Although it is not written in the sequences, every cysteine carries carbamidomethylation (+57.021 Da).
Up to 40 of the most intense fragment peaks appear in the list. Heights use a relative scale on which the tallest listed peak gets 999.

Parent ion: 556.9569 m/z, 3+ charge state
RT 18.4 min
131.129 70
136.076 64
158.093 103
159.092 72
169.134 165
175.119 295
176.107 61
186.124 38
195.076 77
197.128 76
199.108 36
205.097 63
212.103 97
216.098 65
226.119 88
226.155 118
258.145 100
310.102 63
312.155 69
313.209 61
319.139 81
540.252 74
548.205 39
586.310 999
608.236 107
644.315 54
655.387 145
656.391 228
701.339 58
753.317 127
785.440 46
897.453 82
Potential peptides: {"RREDSKPVDPQWR": "very high, 99%"}
Modifications: none
Elemental formula: C71H113N25O22
Matched intensity: 61%
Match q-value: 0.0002
Protein: Serpin family D member 1 (SERPIND1, F7BM31)
Species: Equus caballus
Measured neutral mass: 1667.849 Da
Residues whose order the peaks leave open: E3-S5, P7-V8, P10-W12
Fragment assignments:
158.093: y1-NH3
159.092: W immonium
169.134: PV-CO internal
175.119: y1
197.128: PV internal
226.119: PQ internal
226.155: KP internal
312.155: PVD internal
313.209: b2
540.252: b4-NH3
586.310: y4
644.315: b5
701.339: y5
897.453: y7

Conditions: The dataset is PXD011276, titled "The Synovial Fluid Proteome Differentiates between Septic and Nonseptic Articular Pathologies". Sample source (organism): Equus caballus. Conditions of this sample: material: synovial fluid; health: osteochondrosis; extract: ProteoMiner low-abundance protein enrichment, on-bead tryptic digest. The digesting enzyme was trypsin. Instrument of acquisition: Q Exactive.